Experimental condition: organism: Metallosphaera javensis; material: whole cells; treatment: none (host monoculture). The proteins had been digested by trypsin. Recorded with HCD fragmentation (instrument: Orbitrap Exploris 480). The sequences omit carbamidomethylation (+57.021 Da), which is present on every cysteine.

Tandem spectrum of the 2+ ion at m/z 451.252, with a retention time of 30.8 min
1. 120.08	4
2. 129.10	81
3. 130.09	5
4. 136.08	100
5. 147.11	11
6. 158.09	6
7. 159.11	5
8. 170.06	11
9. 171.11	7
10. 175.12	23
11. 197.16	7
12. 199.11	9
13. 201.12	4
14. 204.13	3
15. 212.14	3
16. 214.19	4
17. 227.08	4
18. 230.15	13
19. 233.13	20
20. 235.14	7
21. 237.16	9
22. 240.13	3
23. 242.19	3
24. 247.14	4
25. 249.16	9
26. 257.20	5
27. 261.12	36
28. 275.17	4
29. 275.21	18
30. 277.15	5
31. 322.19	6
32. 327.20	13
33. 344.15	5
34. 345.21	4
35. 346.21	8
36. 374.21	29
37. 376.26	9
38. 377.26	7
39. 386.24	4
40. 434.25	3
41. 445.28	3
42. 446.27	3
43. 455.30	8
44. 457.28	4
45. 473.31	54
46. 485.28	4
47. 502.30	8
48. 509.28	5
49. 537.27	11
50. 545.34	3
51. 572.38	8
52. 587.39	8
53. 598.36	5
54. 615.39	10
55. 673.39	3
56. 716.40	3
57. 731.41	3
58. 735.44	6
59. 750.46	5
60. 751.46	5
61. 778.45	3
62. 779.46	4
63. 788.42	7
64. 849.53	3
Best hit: IDDIVAAGK
Est. probability: 45%
Other contenders: IDDLVAAGK (prob. 45%)
Precursor neutral mass: 900.489 Da
Fragment assignments (best match): {"y1-H2O": 129.10, "y1-NH3": 130.09, "y1": 147.11, "a2": 201.12, "y2": 204.13, "y3": 275.17, "b3": 344.15, "y4": 346.21, "y5": 445.28, "y7": 673.39, "y8": 788.42}
Apparently also in the isolation window: KIPYIYVPTKK (3+, m/z 450.61): b2 242.19, y2 275.21, y3 376.26, y4 473.31, b4 502.30, y5 572.38, b5 615.39, y6 735.44, b6 778.45